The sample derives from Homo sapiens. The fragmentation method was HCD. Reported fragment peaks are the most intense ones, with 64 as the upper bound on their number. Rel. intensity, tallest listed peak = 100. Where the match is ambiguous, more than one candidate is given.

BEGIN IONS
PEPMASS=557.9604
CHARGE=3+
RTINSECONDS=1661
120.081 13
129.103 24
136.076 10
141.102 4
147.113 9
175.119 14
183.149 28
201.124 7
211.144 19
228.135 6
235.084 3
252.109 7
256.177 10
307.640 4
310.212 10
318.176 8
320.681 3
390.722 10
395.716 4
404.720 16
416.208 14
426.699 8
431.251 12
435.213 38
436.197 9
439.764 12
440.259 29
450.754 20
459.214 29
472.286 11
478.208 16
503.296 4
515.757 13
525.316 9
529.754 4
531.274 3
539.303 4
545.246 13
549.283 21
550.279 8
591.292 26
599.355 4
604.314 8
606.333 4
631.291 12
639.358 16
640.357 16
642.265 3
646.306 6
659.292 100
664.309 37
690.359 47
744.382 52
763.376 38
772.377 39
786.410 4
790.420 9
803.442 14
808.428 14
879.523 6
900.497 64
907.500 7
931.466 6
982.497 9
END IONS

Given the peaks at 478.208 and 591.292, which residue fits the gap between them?
The interval measures 113.084 and matches leucine or isoleucine (L/I), residue mass 113.084.

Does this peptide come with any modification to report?
Yes, this peptide carries carbamidomethylation on C3 and carbamidomethylation on C11.

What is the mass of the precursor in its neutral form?
First m/z − 1.00728, then × 3: 1670.859 Da.

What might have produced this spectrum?
- RVC(cam)ENIPIVLC(cam)GNK, confident, 99%

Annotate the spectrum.
147.113 y1, 318.176 y3, 478.208 y4, 591.292 y5, 690.359 y6, 803.442 y7, 900.497 y8, 450.754 y8 2+, 256.177 b2, 416.208 b3, 545.246 b4, 659.292 b5, 772.377 b6, 435.213 b7 2+, 763.376 b13 2+, 129.103 y1-H2O, 786.410 y7-NH3, 120.081 b2-NH3 2+, 642.265 b5-NH3, 426.699 b7-NH3 2+, 744.382 a6, 183.149 internal IP-CO, 211.144 internal IP, 228.135 internal NI, 310.212 internal PIV

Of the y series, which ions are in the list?
y1, y3, y4, y5, y6, y7 and y8.

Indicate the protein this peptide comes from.
GTP-binding nuclear protein Ran (RAN, P62826), residues 110 to 123.

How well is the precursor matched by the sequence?
The m/z should be 557.9605 in theory, so the error is -0.2 ppm.